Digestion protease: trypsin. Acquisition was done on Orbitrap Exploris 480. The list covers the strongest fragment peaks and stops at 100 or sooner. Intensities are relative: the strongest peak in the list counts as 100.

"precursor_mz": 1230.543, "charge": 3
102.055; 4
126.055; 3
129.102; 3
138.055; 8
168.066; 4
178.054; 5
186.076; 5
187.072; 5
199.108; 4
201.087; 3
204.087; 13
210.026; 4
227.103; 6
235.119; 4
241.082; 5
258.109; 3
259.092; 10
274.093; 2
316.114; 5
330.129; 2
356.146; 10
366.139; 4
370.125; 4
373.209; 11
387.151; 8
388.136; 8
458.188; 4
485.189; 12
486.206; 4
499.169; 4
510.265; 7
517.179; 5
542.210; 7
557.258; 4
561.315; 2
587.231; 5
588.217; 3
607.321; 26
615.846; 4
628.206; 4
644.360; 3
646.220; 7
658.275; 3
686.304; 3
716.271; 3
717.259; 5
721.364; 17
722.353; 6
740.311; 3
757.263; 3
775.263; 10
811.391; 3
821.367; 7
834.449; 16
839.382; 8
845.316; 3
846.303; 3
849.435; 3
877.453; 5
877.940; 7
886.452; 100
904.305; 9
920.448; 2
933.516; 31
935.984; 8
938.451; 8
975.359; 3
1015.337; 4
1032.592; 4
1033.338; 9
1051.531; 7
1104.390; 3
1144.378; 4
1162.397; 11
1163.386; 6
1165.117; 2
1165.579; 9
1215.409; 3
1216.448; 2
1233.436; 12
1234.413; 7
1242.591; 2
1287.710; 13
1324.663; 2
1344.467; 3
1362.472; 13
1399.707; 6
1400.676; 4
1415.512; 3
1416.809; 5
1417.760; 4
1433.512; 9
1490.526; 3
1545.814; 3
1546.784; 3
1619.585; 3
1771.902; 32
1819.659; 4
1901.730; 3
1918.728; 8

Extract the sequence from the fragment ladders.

A neutral mass of 3688.607 Da follows from the precursor at m/z 1230.543 with charge 3+.

The y series is read from the C-terminus and starts from water plus a proton (19.018):
y? 373.209: +354.191 = a gap, left open
y? 510.265: +137.056 = H
y? 607.321: +97.056 = P
y? 721.364: +114.043 = N
y? 834.449: +113.085 = L/I
y? 933.516: +99.067 = V
y? 1032.592: +99.076 = V
y? 1287.710: +255.118 = a gap, left open
y? 1545.814: +258.104 = possibly E + E
y? 1771.902: +226.088 = a gap that may be E + P (this step gives no order)
Mass difference, last y ion to MH+: 1917.71 = a gap, left open

b fragments, read from the N-terminus, starting with one proton (1.007):
b2 259.092: +258.085 = possibly E + E
b3 388.136: +129.044 = E
b4 517.179: +129.043 = E
b5 646.220: +129.041 = E
b6 775.263: +129.043 = E
b7 904.305: +129.042 = E
b8 1033.338: +129.033 = E
b9 1162.397: +129.059 = E
b10 1233.436: +71.039 = A
b11 1362.472: +129.036 = E
b12 1433.512: +71.040 = A
b13 1490.526: +57.014 = G
b14 1619.585: +129.059 = E
b16 1819.659: +200.074 = a gap that may be A + E (this step gives no order)
b17 1918.728: +99.069 = V

That gives [258.085]EEEEEEEAEAGE[200.074]V[226.088][258.104][255.118]VVLNPH[354.191]; these steps do not settle the rest. L = Leu or Ile.

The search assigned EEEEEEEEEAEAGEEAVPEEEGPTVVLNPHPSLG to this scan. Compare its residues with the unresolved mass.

EE weighs 258.085, for the gap of 258.085.
EA weighs 200.080, for the gap of 200.074.
PE weighs 226.095, for the gap of 226.088.
EE weighs 258.085, for the gap of 258.104.
GPT weighs 255.122, for the gap of 255.118.
PSLG weighs 354.190, for the gap of 354.191.
Peptide mass: 3688.591 Da (calculated).

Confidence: secure, 99%
Matched peaks: 102.06 is a1 | 187.07 is internal GE | 199.11 is internal PT | 201.09 is internal EA | 227.10 is internal PE | 235.12 is internal PH | 241.08 is b2-H2O | 258.11 is internal EAG | 259.09 is b2 | 316.11 is internal GEE | 330.13 is internal EEA | 356.15 is internal PEE | 370.13 is b3-H2O | 373.21 is y4 | 387.15 is internal EAGE | 388.14 is b3 | 485.19 is internal PEEE | 499.17 is b4-H2O | 510.27 is y5 | 517.18 is b4 | 542.21 is internal PEEEG | 607.32 is y6 | 615.85 is y12(2+) | 628.21 is b5-H2O | 644.36 is y13(2+) | 646.22 is b5 | 721.36 is y7 | 757.26 is b6-H2O | 775.26 is b6 | 834.45 is y8 | 877.45 is y17-H2O(2+) | 877.94 is y17-NH3(2+) | 886.45 is y17(2+) | 904.31 is b7 | 933.52 is y9 | 935.98 is y18(2+) | 1015.34 is b8-H2O | 1032.59 is y10 | 1033.34 is b8 | 1144.38 is b9-H2O | 1162.40 is b9 | 1215.41 is b10-H2O | 1233.44 is b10 | 1287.71 is y13 | 1344.47 is b11-H2O | 1362.47 is b11 | 1399.71 is y14-NH3 | 1415.51 is b12-H2O | 1433.51 is b12 | 1490.53 is b13 | 1545.81 is y15 | 1619.59 is b14 | 1771.90 is y17 | 1819.66 is b16 | 1918.73 is b17